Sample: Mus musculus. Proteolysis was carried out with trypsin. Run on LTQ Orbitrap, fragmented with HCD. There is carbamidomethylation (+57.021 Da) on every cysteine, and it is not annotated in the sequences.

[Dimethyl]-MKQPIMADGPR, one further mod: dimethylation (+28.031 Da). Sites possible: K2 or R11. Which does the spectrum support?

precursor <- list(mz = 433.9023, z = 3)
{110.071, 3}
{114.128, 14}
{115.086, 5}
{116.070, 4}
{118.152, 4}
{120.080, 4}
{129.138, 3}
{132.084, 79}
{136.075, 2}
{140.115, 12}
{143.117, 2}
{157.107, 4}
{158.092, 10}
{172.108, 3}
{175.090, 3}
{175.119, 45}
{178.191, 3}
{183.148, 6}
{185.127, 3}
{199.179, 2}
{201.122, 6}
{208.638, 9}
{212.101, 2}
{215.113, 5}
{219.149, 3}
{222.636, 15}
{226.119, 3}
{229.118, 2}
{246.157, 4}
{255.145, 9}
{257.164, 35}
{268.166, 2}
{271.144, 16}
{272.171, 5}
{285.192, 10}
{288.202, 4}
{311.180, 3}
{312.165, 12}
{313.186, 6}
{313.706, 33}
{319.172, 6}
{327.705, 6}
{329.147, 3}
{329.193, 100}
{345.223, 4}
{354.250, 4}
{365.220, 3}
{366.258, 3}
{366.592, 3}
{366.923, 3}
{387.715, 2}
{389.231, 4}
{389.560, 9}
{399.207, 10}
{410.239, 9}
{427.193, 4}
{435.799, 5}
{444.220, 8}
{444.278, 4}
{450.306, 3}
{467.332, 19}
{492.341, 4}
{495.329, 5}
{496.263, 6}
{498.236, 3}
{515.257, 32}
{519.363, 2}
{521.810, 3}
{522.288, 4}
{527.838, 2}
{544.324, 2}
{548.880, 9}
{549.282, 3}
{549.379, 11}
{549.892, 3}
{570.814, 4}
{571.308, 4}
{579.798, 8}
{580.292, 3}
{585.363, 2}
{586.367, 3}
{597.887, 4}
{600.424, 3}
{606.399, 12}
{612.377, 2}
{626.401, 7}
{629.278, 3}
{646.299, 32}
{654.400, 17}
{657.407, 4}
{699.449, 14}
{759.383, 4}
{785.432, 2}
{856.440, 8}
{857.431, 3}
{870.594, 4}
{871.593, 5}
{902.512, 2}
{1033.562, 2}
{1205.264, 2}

The site is K2, that is, [Dimethyl]-MK[Dimethyl]QPIMADGPR. y1 at 175.119, y3 at 329.193 and y5 at 515.257 can be explained by K2 but not by R11.

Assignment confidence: fairly high
Assigned peaks:
132.08 a1
157.11 y1-H2O
158.09 y1-NH3
175.12 y1
222.64 b3^2
226.12 QP internal
255.15 y2-NH3
272.17 y2
285.19 K[Dimethyl]Q internal
311.18 y3-H2O
312.17 y3-NH3
327.71 b5^2
329.19 y3
427.19 y4-NH3
444.22 y4
495.33 K[Dimethyl]QPI internal
498.24 y5-NH3
515.26 y5
570.81 y10^2
629.28 y6-NH3
646.30 y6
654.40 b5
759.38 y7
856.44 y8